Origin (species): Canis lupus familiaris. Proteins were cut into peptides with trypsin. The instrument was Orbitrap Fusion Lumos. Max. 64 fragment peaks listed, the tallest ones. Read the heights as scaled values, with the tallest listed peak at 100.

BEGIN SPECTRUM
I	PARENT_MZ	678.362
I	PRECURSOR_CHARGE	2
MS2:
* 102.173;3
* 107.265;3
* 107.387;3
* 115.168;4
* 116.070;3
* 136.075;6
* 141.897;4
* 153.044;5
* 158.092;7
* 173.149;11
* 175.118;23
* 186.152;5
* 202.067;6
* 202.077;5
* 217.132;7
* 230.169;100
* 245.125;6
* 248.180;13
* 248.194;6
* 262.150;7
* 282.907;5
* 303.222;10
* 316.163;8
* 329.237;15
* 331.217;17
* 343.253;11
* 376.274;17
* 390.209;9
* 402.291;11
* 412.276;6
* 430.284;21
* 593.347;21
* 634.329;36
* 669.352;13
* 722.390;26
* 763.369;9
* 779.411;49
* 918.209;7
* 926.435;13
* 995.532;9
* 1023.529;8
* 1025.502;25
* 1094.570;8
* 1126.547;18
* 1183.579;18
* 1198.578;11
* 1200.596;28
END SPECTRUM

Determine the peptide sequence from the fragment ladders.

Precursor: m/z 678.362; charge: 2+; neutral mass: 1354.709 Da.

The y series is read from the C-terminus and starts from water plus a proton (19.018):
y1 175.118: +156.100 = R
y2 262.150: +87.032 = S
y? 634.329: +372.179 = an open gap
y? 763.369: +129.040 = E
y? 926.435: +163.066 = Y
y? 1025.502: +99.067 = V
Delta (MH+ - last y): 330.21 = T with the terminal +229.16

The b ions, taken from the N-terminus, build up from a proton (1.007):
b1 331.217: +330.210 = T with the terminal +229.16
b2 430.284: +99.067 = V
b3 593.347: +163.063 = Y
b4 722.390: +129.043 = E
b5 779.411: +57.021 = G
b7 1023.529: +244.118 = a gap (could be F + P, or L/I + M, in either order)
b8 1094.570: +71.041 = A
Delta mass, final b ion to full peptide (MH+ minus water): 243.14 = a gap (could be R + S, in either order)

These steps get as far as (tmt)-TVYEG[244.118 Da]ASR, leaving the gaps open.

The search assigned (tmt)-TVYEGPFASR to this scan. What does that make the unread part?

The gap of 244.118 is PF, calculated 244.121.
Peptide mass: 1354.708 Da (calculated).

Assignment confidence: very high
Ions assigned:
- y1, 175.118
- y2, 262.150
- y6, 634.329
- y7, 763.369
- y8, 926.435
- y9, 1025.502
- b1, 331.217
- b2, 430.284
- b3, 593.347
- b4, 722.390
- b5, 779.411
- b7, 1023.529
- b8, 1094.570
- y1-17, 158.092
- y2-17, 245.125
- y3-17, 316.163
- b2-18, 412.276
- a1, 303.222
- a2, 402.291
- a7, 995.532
- precursor-18^2, 669.352
- imm Y, 136.075
- whole tag, 230.169